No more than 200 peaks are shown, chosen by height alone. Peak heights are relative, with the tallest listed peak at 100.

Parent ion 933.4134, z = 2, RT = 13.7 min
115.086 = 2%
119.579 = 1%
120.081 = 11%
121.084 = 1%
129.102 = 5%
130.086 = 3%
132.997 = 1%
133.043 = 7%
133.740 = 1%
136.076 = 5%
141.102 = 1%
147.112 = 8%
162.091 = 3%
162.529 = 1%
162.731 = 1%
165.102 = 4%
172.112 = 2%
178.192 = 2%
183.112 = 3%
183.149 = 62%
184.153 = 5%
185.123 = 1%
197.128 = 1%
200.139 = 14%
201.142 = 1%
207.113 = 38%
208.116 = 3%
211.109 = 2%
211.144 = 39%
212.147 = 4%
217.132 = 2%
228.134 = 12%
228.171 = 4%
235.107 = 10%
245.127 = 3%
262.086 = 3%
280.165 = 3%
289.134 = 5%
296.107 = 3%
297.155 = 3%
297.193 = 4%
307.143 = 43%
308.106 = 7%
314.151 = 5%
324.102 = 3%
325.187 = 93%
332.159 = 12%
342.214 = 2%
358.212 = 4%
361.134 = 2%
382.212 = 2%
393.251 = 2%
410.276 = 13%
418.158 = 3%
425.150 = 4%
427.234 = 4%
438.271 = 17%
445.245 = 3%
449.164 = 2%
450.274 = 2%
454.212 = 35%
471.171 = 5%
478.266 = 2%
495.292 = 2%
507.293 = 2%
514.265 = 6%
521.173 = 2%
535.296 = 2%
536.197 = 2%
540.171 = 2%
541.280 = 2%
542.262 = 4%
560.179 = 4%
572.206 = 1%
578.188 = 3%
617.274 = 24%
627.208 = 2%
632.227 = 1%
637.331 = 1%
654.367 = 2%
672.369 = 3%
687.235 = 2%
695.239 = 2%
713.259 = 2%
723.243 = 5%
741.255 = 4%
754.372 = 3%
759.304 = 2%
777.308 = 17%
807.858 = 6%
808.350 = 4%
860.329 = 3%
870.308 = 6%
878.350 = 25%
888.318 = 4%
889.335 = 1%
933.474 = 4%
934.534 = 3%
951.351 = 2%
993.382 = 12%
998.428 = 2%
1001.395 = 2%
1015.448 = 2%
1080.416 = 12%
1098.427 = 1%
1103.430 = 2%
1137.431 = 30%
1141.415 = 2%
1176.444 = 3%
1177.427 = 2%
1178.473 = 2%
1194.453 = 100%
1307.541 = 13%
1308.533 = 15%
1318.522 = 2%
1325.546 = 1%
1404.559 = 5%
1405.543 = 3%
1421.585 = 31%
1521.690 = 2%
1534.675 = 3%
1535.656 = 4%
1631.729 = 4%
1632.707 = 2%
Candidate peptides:
* SFPLNLGGSDTC[+57.0215]YFC[+57.0215]K: confident
Modifications: carbamidomethylation on C12 and carbamidomethylation on C15
Chemical formula: C82H120N20O26S2
Share of listed intensity explained: 83%
Bonds covered: 14 of 15
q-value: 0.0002
Precursor neutral mass: 1864.812 Da
Fragment annotation:
ion	m/z
imm. F	120.081
imm. F M+1	121.084
y1-18	129.102
y1-17	130.086
imm. C(cam)	133.043
imm. Y	136.076
y1	147.112
PL-28 internal	183.149
PL-28 internal M+1	184.153
LN-28 internal	200.139
LN-28 internal M+1	201.142
a2	207.113
a2 M+1	208.116
PL internal	211.144
PL internal M+1	212.147
FP-28 internal	217.132
LN internal	228.134
b2	235.107
FP internal	245.127
TC[+57.0215] internal	262.086
y2-18	289.134
C[+57.0215]Y-28 internal	296.107
y2	307.143
FC[+57.0215] internal	308.106
b3-18	314.151
C[+57.0215]Y internal	324.102
PLN internal	325.187
b3	332.159
FPL internal	358.212
GSDT internal	361.134
TC[+57.0215]Y internal	425.150
b4-18	427.234
PLNL internal	438.271
b4	445.245
y3	454.212
C[+57.0215]YF internal	471.171
PLNLG internal	495.292
b5-18	541.280
b5-17	542.262
y4	617.274
b6-18	654.367
b6	672.369
y5	777.308
y14-17(2+)	807.858
y6-18	860.329
y6	878.350
y7	993.382
y8	1080.416
y9	1137.431
y10-18	1176.444
y10-17	1177.427
y10	1194.453
y11	1307.541
y11 M+1	1308.533
y12-17	1404.559
y12	1421.585
y13	1534.675
y14	1631.729

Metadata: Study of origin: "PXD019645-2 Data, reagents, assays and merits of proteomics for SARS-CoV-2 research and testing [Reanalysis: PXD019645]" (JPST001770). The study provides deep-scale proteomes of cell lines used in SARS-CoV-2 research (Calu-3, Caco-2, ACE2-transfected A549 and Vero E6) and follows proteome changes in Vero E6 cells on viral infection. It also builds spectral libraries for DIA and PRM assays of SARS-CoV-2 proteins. Cleaved with trypsin. MS used: Orbitrap Fusion Lumos.